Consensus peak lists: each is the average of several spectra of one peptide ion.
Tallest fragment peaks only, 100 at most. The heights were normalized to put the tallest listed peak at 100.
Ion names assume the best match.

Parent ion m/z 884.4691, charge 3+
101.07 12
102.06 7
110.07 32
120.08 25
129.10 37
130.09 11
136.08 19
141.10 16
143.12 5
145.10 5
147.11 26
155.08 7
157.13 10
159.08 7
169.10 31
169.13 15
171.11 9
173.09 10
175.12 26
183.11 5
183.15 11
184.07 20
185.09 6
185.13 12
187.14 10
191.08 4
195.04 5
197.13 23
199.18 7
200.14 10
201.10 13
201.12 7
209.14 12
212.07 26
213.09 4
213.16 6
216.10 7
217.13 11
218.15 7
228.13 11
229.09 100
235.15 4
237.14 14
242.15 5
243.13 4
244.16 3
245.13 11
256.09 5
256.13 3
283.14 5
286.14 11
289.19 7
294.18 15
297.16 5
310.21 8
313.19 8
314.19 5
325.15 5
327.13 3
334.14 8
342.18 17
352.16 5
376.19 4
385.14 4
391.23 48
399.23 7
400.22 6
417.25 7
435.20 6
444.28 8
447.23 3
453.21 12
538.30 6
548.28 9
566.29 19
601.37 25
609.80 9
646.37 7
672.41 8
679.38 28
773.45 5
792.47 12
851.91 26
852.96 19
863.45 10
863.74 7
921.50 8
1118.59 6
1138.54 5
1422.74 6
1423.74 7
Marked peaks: 101.07 imm Q, 102.06 imm E, 110.07 imm H, 120.08 imm F, 129.10 y1-H2O, 130.09 y1-NH3, 147.11 y1, 209.14 a2, 237.14 b2, 294.18 y2, 352.16 b3, 391.23 y3, 435.20 b4-H2O, 453.21 b4, 538.30 a5, 548.28 b5-H2O, 566.29 b5, 601.37 y5, 672.41 y6, 679.38 b6, 773.45 y7, 792.47 b7, 921.50 b8
Assignment: HVDTILLEN[+0.9840]GTLNLTDQTAPLPFK - leaning, 70%; or HVDTILLENGTLN[+0.9840]LTDQTAPLPFK - doubtful, 30%
Protein match: AsmA family protein YicH (yicH, P31433); Protein's organism: Escherichia coli

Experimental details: Sample source (organism): Escherichia coli. Peptides were fragmented with HCD.